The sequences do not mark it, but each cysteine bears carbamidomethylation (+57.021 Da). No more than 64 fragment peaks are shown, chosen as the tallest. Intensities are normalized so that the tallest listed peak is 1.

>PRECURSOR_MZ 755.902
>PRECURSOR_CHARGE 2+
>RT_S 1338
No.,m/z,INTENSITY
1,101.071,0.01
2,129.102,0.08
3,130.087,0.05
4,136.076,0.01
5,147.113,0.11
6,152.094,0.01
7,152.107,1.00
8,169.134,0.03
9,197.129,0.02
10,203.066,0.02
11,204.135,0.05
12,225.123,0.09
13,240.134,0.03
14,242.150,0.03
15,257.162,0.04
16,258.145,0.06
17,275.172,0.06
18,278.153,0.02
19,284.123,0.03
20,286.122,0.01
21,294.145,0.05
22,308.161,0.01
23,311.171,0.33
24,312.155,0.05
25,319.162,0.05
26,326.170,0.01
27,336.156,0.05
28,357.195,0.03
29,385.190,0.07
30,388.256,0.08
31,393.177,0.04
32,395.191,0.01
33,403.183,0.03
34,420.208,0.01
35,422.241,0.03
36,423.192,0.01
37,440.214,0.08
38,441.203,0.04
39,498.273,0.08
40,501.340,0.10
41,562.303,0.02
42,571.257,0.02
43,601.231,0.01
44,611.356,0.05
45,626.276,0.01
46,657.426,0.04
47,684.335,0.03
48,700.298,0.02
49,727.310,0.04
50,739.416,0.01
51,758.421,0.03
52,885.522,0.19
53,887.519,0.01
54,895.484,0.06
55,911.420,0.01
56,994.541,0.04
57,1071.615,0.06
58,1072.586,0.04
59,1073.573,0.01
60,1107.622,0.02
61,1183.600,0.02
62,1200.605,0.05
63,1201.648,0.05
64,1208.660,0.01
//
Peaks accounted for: 147.113 -> y1; 275.172 -> y2; 388.256 -> y3; 501.340 -> y4; 657.426 -> y6; 885.522 -> y8; 311.171 -> b2; 440.214 -> b3; 626.276 -> b5; 129.102 -> y1-H2O; 130.087 -> y1-NH3; 257.162 -> y2-H2O; 258.145 -> y2-NH3; 1183.600 -> y11-NH3; 294.145 -> b2-NH3; 423.192 -> b3-NH3; 284.123 -> GEP internal; 286.122 -> PMG internal; 385.190 -> PMGV internal; 498.273 -> PMGVI internal; 611.356 -> PMGVII internal; 101.071 -> Q immonium
Peptide candidates:
1. NK[Crotonyl]EGEPMGVIIQK, probability 99%
Formula: C66H111N17O21S
Calculated mass: 1509.7861 Da
Bonds covered: 8 of 12
Protein match: Arginine--tRNA ligase (argS, Q8XCH2)
Protein positions: 294-306
Species: Escherichia coli
Neutral mass: 1509.789 Da

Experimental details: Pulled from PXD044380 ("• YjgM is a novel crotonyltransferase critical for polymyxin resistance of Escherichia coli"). Source organism: Escherichia coli. Sample details: material: whole-cell protein; genotype: wild type; extract: crotonyl-lysine peptide enrichment. Enzyme: trypsin. Instrument: Q Exactive (fragmentation by HCD).